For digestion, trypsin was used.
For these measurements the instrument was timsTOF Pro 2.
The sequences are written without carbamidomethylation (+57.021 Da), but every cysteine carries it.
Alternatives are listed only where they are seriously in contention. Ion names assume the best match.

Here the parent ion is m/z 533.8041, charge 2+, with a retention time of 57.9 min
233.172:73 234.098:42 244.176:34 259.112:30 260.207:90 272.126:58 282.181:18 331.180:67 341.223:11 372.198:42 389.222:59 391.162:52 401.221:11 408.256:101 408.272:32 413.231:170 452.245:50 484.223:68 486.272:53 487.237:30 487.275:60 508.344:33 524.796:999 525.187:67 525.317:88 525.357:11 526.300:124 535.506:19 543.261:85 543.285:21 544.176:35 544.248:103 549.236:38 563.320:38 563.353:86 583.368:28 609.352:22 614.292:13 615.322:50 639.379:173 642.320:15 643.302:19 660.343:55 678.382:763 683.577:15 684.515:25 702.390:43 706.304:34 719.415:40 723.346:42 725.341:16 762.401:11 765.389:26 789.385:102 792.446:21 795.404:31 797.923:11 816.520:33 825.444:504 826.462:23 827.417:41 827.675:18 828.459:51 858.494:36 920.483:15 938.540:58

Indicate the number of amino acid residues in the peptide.
Length: 9 residues.

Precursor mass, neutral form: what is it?
From (m/z − 1.00728) × 2 we get 1065.594 Da.

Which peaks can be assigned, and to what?
  272.126 int N[Deamidated]GV
  282.181 y5++
  331.180 y6-NH3++
  372.198 b3-NH3
  389.222 b3
  413.231 y7++
  524.796 precursor-H2O++
  543.261 b5-H2O
  544.248 b5-NH3
  563.353 y5
  642.320 b6-H2O
  643.302 b6-NH3
  660.343 b6
  678.382 y6
  789.385 b7-H2O
  825.444 y7
  920.483 b8
  938.540 y8

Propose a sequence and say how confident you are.
* QIFN[Deamidated]GVFLK [almost certain]